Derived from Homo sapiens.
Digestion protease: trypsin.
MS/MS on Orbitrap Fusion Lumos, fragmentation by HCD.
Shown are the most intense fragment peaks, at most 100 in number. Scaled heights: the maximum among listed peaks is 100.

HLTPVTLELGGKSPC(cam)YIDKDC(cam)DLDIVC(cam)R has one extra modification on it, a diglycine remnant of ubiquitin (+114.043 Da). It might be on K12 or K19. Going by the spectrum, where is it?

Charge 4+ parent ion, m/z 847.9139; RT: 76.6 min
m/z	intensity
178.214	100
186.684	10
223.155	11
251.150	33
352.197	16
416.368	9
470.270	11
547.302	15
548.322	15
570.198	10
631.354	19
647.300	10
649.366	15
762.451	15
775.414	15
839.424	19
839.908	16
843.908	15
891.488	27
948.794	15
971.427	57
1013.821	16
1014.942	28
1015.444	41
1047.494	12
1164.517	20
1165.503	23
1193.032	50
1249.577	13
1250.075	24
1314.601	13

K12 bears the modification, and the peptide is HLTPVTLELGGK(gg)SPC(cam)YIDKDC(cam)DLDIVC(cam)R. Take y10²⁺ at 647.300 and y16²⁺ at 1014.942: this evidence fits K12 and not K19.

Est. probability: 0.99
Peak identities:
a2	223.155
b2	251.150
b3	352.197
int LGGK(gg)	470.270
y4	547.302
b5	548.322
b6-H2O	631.354
y10²⁺	647.300
b6	649.366
b7	762.451
y6	775.414
b8	891.488
y15²⁺	971.427
y16²⁺	1014.942
y16²⁺ 13C	1015.444
y18²⁺	1164.517
y9	1165.503
y19²⁺	1193.032
y20²⁺	1249.577
y20²⁺ 13C	1250.075